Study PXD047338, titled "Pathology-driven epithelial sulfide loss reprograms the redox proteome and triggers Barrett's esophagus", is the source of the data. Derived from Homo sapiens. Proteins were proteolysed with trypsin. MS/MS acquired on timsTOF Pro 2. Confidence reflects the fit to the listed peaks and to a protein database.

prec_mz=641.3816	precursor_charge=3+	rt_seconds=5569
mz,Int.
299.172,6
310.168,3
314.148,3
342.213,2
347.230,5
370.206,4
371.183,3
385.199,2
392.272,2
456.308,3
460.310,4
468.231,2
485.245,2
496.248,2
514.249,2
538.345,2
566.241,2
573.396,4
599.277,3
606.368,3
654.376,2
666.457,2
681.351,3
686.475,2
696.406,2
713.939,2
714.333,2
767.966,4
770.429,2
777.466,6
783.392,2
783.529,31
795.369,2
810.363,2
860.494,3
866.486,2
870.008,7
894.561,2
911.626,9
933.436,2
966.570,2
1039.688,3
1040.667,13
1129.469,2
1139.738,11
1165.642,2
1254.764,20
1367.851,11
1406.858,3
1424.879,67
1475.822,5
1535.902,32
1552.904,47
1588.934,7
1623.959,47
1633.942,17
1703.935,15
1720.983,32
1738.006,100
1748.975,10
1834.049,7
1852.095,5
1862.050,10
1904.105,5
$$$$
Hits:
1. ALNAQGLDVEKPLILTVK - 99%
Modified residues: none; Formula: C87H152N22O26; Theoretical neutral mass: 1921.1248 Da; Share of listed intensity explained: 75%; Bonds covered: 14 of 17; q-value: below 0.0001; Protein match: Desmoglein-3 (DSG3, P32926); Taxon: Homo sapiens; Precursor neutral mass: 1921.123 Da; Order not shown by the fragments: A1-L2, T16-K18
Peak labels: y3 at 347.230; y4 at 460.310; y5 at 573.396; y6 at 686.475; y7 at 783.529; y7^2 at 392.272; y8 at 911.626; y9 at 1040.667; y10 at 1139.738; y11 at 1254.764; y12 at 1367.851; y13 at 1424.879; y14 at 1552.904; y15 at 1623.959; y16 at 1738.006; b3 at 299.172; b4 at 370.206; b8 at 783.392; y13-H2O at 1406.858; y14-NH3 at 1535.902; y14-H2O^2 at 767.966; y16-NH3 at 1720.983; y16-H2O^2 at 860.494; y17-NH3 at 1834.049; a4 at 342.213